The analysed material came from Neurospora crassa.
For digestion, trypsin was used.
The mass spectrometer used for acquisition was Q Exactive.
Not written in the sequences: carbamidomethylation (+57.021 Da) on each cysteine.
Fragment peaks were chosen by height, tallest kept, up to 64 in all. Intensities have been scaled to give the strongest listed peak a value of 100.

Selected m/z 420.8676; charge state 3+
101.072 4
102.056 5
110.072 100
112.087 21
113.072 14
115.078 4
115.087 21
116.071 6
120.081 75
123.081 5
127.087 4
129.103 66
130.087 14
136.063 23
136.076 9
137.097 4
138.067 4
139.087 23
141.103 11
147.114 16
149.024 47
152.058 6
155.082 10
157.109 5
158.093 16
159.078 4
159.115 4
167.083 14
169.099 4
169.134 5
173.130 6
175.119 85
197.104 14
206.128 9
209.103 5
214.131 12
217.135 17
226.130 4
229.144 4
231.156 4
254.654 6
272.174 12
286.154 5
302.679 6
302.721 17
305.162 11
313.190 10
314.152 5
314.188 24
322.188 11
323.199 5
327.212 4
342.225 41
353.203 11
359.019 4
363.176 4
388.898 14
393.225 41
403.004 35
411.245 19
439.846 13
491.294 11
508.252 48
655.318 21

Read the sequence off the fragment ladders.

Precursor m/z 420.8676, charge 3+, neutral mass 1259.581 Da.

Reading the y ions from the C-terminus, with water plus a proton (19.018) as the start:
y1 175.119: +156.101 = R
y2 322.188: +147.069 = F
y3 393.225: +71.037 = A
y4 508.252: +115.027 = D
y5 655.318: +147.066 = F
How far from the last y ion to MH+? 605.27 = an unresolved gap

Reading from the N-terminal end, the b series starts at a proton (1.007):
b2 214.131: +213.124 = tentatively G + R, or N + V, order unknown
b3 342.225: +128.094 = K

Joining the ladders at b 342.225 and y 655.318: 264.05 = an unresolved gap

These steps get as far as <213.124>K<264.05>FDAFR, leaving the gaps open.

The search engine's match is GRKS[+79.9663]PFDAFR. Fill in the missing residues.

213.124 Da is GR, whose residues add up to 213.123.
264.05 Da is S[+79.9663]P, whose residues add up to 264.051.
Total: 1259.581 Da calculated, 1259.581 Da from the precursor.

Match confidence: 99%
Ions assigned: 112.09 immonium R-NH3, 120.08 immonium F, 157.11 y1-H2O+, 158.09 y1-NH3+, 175.12 y1+, 197.10 b2-NH3+, 206.13 b4-H3PO4++, 214.13 b2+, 254.65 b5-H3PO4++, 305.16 y2-NH3+, 322.19 y2+, 342.23 b3+, 393.23 y3+, 411.25 b4-H3PO4+, 508.25 y4+, 655.32 y5+